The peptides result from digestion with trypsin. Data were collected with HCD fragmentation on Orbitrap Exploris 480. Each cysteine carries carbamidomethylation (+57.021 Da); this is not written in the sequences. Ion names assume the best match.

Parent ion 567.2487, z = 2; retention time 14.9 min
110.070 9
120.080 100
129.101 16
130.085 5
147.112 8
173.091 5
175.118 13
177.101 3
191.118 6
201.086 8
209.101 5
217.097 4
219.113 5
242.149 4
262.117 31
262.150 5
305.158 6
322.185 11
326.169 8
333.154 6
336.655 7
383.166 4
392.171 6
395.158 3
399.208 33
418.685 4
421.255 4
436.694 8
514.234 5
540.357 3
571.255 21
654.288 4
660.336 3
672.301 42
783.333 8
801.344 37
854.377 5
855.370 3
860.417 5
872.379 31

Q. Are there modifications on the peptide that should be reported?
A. The answer is no.

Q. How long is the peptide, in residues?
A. It has 11 residues.

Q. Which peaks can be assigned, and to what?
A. y1 at 175.118; y2 at 262.150; y3 at 399.208; y4 at 514.234; y5 at 571.255; y6 at 672.301; y6^2+ at 336.655; y7 at 801.344; y8 at 872.379; y8^2+ at 436.694; b3 at 262.117; b4 at 333.154; y6-H2O at 654.288; y7-H2O at 783.333; y7-H2O^2+ at 392.171; y8-H2O at 854.377; a4 at 305.158; internal AE-CO at 173.091; internal FA-CO at 191.118; internal AE at 201.086; internal FA at 219.113; imm H at 110.070; imm F at 120.080

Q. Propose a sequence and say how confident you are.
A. GGFAETGDHSR
Certainty: 99%

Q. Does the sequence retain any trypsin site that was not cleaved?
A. Zero missed sites.

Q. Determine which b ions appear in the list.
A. b3 and b4.